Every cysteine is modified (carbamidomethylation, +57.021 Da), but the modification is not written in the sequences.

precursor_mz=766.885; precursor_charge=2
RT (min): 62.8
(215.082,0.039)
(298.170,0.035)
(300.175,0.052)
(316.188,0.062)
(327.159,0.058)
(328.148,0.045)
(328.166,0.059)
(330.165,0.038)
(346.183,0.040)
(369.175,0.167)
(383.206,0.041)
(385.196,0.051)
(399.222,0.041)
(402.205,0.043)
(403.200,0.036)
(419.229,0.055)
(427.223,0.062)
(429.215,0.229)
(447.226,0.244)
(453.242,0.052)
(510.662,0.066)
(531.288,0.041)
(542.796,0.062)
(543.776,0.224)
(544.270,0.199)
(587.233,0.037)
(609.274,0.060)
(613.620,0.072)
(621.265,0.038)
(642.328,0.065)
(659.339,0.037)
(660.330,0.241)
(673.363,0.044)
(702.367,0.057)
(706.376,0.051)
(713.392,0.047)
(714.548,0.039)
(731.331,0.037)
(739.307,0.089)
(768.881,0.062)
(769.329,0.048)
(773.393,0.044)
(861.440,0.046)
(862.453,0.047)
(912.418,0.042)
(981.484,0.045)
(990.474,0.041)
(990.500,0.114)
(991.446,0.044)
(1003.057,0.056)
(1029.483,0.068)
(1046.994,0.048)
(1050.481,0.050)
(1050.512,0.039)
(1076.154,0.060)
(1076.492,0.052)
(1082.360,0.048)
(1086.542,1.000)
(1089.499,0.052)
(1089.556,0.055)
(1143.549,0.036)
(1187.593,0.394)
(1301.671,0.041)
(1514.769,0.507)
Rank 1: MTLTPETVENLER
Confidence: probable, 90%
Elemental formula: C64H109N17O24S
Theoretical neutral mass: 1531.7552 Da
Cleavages seen: 4 of 12
Neutral mass: 1531.755 Da
Order taken from the database: M1-L3, P5-V8, N10-R13
Peaks accounted for:
  215.08 b2-H2O
  316.19 int TLT
  328.15 int TPE
  328.17 b3-H2O
  330.17 int ETV
  346.18 b3
  419.23 a4
  429.22 b4-H2O
  447.23 b4
  531.29 y4
  543.78 y9++
  642.33 y5-H2O
  660.33 y5
  1086.54 y9
  1187.59 y10

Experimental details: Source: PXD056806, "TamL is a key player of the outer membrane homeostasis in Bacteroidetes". Sample organism: Flavobacterium johnsoniae. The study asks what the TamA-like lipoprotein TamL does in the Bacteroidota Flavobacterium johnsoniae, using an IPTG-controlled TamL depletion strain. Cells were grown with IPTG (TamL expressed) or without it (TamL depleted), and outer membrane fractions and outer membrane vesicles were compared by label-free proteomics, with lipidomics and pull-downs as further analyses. Recorded for this sample: medium: CYE medium. Protease: trypsin. Mass spectrometer used: timsTOF Pro.